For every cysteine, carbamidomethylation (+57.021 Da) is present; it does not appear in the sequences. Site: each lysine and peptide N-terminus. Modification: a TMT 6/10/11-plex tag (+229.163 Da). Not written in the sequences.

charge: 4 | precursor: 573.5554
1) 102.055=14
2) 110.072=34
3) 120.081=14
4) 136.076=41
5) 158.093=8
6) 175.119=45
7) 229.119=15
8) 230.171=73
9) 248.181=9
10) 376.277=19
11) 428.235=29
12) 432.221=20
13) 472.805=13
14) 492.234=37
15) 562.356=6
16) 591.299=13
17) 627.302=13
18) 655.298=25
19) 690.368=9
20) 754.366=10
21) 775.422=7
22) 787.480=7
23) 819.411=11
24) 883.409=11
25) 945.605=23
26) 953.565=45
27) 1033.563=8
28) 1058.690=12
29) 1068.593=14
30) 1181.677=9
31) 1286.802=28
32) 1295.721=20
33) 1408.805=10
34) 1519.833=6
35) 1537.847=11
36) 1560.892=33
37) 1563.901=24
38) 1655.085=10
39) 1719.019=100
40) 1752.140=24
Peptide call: M(ox)DYVEINIDHKFHR 99%
Molecular formula: C97[13C]8H161N25[15N]2O28S
Precursor mass error: -0.4 ppm
Matched intensity: 60%
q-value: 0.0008
Protein: Vigilin (HDLBP, Q00341)
Protein positions: 435-448
Observed mass: 2290.192 Da
Stretches of unproven order: M1-D2, H10-H13
Peaks accounted for:
imm E: 102.055
imm H: 110.072
imm F: 120.081
imm Y: 136.076
y1-17: 158.093
y1: 175.119
int VE: 229.119
tag ion: 230.171
b2-64: 428.235
b2: 492.234
b3-64: 591.299
a3: 627.302
b3: 655.298
b4-64: 690.368
b4: 754.366
b5-64: 819.411
b5: 883.409
y5: 953.565
y6: 1068.593
y7: 1181.677
y8: 1295.721
y9: 1408.805
y10-18: 1519.833
y10: 1537.847

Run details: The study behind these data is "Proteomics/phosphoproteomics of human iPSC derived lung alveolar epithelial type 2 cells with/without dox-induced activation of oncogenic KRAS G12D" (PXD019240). The sample was taken from Homo sapiens. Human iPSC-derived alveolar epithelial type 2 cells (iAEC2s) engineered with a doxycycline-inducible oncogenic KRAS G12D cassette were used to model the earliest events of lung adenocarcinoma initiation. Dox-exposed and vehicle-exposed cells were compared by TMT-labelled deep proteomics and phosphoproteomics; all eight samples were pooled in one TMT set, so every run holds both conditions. Protease used: trypsin. Spectrometer: Q Exactive HF-X. Where isotope peaks gave a fragment's charge, it was converted to its singly charged m/z.